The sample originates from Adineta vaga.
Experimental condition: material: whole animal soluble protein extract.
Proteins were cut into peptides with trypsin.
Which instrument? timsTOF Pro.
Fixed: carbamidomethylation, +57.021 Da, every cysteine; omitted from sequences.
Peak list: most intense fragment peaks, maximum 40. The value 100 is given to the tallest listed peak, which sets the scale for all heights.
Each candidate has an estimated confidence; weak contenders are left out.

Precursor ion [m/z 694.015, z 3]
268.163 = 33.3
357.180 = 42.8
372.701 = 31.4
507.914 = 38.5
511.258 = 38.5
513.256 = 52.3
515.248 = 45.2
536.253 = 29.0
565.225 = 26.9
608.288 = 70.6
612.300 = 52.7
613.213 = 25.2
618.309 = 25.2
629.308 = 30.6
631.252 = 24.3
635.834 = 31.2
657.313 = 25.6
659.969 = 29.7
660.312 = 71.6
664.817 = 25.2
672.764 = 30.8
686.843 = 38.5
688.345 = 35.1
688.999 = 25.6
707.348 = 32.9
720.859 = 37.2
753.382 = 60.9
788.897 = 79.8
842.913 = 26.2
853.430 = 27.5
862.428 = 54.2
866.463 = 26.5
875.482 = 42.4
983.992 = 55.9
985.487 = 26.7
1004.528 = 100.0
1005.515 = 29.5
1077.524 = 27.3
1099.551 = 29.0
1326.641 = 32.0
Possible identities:
  LNEFHLEHAHLIDNYSK: 0.90
Formula: C94H138N26O28; Theoretical neutral mass: 2079.0174 Da; Explained intensity: 25%; Neutral mass: 2079.023 Da
Fragment assignments:
* 788.897 = y13++
* 983.992 = y16++
* 862.428 = y14++
* 357.180 = b3
* 511.258 = y4
* 688.345 = prec-NH3+++
* 1326.641 = y11
* 853.430 = y14-H2O++
* 618.309 = y15+++